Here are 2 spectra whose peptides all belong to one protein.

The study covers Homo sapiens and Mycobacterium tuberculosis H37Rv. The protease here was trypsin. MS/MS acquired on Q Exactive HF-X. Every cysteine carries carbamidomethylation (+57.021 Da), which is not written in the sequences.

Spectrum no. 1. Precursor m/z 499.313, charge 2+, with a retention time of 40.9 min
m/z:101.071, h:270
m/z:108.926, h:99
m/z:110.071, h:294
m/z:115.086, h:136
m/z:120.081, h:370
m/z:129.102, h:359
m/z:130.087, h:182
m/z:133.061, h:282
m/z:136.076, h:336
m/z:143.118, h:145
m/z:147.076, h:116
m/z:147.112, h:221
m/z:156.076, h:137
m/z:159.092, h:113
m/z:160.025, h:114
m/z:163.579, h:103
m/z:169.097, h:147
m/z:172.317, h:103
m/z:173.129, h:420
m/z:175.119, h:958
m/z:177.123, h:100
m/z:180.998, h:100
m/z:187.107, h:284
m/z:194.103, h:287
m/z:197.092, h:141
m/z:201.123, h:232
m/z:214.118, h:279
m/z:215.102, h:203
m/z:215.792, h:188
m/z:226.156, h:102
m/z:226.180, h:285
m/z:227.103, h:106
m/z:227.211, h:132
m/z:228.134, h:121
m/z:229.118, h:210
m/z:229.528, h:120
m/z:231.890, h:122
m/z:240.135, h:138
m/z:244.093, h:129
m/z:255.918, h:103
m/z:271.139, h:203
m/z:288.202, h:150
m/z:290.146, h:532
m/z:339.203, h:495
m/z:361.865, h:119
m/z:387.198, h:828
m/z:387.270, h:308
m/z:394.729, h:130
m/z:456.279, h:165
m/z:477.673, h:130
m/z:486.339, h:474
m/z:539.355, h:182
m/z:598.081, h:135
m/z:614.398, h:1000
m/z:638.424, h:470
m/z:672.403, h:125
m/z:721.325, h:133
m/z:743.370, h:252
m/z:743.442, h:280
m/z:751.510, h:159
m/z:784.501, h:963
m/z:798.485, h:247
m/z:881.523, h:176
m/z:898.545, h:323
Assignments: 175.119 -> y1; 288.202 -> y2; 387.270 -> y3; 486.339 -> y4; 614.398 -> y5; 784.501 -> y7; 898.545 -> y8; 214.118 -> b2; 271.139 -> b3; 881.523 -> y8-NH3; 197.092 -> b2-NH3; 101.071 -> Imm-Q
Plausible peptides:
  VNGLQVVLR - 99%

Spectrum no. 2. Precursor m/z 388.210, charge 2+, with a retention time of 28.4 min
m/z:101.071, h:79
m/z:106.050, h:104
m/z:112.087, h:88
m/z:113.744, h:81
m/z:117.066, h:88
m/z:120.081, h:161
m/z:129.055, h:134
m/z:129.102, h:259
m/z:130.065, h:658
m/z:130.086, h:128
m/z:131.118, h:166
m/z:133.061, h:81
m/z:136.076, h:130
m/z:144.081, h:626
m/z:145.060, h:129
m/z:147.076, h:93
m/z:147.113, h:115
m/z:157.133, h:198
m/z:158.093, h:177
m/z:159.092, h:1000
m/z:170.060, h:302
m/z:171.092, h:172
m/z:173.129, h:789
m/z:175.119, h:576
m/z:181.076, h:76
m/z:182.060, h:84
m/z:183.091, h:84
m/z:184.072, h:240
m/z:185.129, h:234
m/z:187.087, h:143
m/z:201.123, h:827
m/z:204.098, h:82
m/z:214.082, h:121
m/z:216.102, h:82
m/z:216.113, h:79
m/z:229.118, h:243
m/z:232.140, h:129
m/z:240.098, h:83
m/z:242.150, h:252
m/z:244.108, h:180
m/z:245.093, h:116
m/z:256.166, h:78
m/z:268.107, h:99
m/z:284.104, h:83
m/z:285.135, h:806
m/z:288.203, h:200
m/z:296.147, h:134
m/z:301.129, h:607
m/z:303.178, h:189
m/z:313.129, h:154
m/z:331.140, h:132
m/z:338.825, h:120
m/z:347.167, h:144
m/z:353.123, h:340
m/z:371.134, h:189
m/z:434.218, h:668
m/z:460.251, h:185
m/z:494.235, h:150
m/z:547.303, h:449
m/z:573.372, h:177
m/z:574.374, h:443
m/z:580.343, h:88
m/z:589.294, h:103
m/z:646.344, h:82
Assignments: 175.119 -> y1; 232.140 -> y2; 303.178 -> y3; 434.218 -> y4; 547.303 -> y5; 229.118 -> b2; 158.093 -> y1-NH3; 201.123 -> a2; 112.087 -> Imm-R-NH3
Plausible peptides:
  DLIMAGR - 98%

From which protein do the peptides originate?
Adenylosuccinate lyase (purB, I6XWA1, Mycobacterium tuberculosis).

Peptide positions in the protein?
DLIMAGR (139-145), VNGLQVVLR (292-300).

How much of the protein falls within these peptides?
3% of the sequence (16 out of 472 residues).